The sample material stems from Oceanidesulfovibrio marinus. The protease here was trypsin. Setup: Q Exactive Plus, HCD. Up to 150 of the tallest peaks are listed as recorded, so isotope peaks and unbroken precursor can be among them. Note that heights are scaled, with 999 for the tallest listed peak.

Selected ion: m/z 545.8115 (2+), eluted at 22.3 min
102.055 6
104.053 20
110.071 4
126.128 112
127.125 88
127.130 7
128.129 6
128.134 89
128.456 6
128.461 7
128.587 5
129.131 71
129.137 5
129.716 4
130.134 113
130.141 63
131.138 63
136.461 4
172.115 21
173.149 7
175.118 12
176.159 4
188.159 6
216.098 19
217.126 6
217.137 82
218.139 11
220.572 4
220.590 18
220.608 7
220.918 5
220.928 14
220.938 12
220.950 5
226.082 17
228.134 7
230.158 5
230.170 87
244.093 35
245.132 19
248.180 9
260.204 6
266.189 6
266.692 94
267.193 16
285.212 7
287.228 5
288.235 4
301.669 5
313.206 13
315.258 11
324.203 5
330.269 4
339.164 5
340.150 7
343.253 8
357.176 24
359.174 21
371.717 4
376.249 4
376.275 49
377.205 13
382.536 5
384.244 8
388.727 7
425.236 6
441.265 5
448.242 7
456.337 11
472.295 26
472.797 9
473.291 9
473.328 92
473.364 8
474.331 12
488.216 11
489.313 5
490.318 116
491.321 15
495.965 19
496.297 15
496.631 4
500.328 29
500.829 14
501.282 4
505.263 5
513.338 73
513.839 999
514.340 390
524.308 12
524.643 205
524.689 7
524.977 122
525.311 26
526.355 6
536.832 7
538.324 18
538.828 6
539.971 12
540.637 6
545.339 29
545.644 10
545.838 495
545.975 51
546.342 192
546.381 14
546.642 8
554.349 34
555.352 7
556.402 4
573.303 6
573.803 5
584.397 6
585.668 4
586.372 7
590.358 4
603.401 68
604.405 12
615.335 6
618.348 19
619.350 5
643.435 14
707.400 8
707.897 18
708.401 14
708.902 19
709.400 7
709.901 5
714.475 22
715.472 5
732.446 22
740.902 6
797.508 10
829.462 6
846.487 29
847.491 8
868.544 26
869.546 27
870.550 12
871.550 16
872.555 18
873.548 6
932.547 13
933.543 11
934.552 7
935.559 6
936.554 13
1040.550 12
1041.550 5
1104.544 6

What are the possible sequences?
  MLNELNK[TMT6plex] - 98%

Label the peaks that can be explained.
376.28 -> y1; 490.32 -> y2; 603.40 -> y3; 732.45 -> y4; 846.49 -> y5; 245.13 -> b2; 359.17 -> b3; 488.22 -> b4; 473.29 -> y2-17; 586.37 -> y3-17; 829.46 -> y5-17; 217.14 -> a2; 102.06 -> immonium E; 104.05 -> immonium M; 230.17 -> intact tag; 126.13 -> reporter ion; 127.13 -> reporter ion; 127.13 -> reporter ion; 128.13 -> reporter ion; 128.13 -> reporter ion; 129.13 -> reporter ion; 129.14 -> reporter ion; 130.13 -> reporter ion; 130.14 -> reporter ion; 131.14 -> reporter ion; 218.14 -> a2 M+1; 491.32 -> y2 M+1; 604.41 -> y3 M+1; 847.49 -> y5 M+1

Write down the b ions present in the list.
b2, b3 and b4.

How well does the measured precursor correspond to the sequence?
We calculate m/z 545.8100, so the error is +2.7 ppm.

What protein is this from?
OmpH family outer membrane protein (E8L03_09855, A0ABX6NF63), residues 116 to 122 (not unique: other genes encoding it, 1).